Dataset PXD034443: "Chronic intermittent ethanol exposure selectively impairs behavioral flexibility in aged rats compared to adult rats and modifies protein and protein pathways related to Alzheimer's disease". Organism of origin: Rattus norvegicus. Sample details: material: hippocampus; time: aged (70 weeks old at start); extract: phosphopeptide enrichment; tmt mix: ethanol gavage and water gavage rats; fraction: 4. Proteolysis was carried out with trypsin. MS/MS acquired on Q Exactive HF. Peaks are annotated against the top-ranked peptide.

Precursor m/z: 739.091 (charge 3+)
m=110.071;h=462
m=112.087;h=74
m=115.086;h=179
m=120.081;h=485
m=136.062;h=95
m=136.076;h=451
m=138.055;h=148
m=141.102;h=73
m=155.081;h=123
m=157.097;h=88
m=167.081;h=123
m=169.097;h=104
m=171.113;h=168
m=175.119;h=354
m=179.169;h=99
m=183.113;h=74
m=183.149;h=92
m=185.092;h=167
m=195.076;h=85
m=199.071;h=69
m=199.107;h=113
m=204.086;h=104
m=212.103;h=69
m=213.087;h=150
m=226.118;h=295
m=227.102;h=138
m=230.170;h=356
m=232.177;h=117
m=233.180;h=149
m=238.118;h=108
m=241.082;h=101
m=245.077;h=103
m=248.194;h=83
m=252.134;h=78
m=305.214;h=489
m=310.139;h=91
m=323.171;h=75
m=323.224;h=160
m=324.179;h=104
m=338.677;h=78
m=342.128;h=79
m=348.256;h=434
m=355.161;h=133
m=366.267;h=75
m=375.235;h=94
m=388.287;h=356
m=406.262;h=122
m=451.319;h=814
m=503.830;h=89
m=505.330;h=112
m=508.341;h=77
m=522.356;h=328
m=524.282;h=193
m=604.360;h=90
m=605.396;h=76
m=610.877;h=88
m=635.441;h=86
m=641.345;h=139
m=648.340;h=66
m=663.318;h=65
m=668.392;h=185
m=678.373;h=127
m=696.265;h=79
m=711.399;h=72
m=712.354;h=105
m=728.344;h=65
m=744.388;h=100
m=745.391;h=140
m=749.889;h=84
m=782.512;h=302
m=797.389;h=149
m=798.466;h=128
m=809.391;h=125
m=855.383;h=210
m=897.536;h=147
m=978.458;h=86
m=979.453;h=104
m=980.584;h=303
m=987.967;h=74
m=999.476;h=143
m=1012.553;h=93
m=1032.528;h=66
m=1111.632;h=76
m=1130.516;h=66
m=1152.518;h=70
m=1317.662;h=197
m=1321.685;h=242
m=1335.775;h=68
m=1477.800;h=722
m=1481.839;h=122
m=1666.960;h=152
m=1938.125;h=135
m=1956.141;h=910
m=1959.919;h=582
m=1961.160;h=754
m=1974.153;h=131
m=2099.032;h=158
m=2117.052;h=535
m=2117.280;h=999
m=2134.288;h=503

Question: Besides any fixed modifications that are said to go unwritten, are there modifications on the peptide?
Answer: Yes, the peptide bears a TMTpro tag on the N-terminus, phosphorylation on S3, a TMTpro tag on K4 and a TMTpro tag on K11.

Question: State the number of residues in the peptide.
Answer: A total of 11 residues.

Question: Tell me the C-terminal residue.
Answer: That is lysine (K).

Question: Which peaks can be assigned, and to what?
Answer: 451.319: y1+ | 522.356: y2+ | 635.441: y3+ | 782.512: y4+ | 897.536: y5+ | 1012.553: y6+ | 1111.632: y7+ | 406.262: b1+ | 505.330: b2+ | 503.830: b4-H3PO4++ | 610.877: b6-H3PO4++ | 1335.775: b7-H3PO4+ | 668.392: b7-H3PO4++ | 798.466: b9-H3PO4++ | 1666.960: b10-H3PO4+ | 120.081: imm F | 305.214: intact tag

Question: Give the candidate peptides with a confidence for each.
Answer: [TMTpro]-TVS[Phospho]K[TMTpro]VDDFLAK[TMTpro] 99%

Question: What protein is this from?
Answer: 6-phosphogluconate dehydrogenase, decarboxylating (Pgd, P85968), residues 35 to 45; the same sequence is also encoded elsewhere (other genes: 2).

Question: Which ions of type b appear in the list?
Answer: b1 and b2.

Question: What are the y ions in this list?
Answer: y1, y2, y3, y4, y5, y6 and y7.